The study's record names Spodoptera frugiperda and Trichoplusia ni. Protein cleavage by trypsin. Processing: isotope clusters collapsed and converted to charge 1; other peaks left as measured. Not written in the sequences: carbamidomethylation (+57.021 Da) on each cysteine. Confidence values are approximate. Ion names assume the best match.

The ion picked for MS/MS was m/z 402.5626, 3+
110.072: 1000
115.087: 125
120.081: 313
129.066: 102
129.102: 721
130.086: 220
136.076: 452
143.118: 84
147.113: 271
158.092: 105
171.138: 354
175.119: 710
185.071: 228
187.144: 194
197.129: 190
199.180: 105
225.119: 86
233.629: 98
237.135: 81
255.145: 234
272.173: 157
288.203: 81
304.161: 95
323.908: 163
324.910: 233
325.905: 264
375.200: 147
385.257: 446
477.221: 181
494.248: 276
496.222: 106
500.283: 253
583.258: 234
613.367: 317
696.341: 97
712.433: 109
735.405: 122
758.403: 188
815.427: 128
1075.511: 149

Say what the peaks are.
175.119 y1 +R; 272.173 y2 +P; 385.257 y3 +L; 500.283 y4 +D; 613.367 y5 +I; 712.433 y6 +V; 494.248 b4; 158.092 y1-NH3; 255.145 y2-NH3; 477.221 b4-NH3; 237.135 int(HV); 110.072 Imm-H

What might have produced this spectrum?
- KNNHVIDLPR (0.99)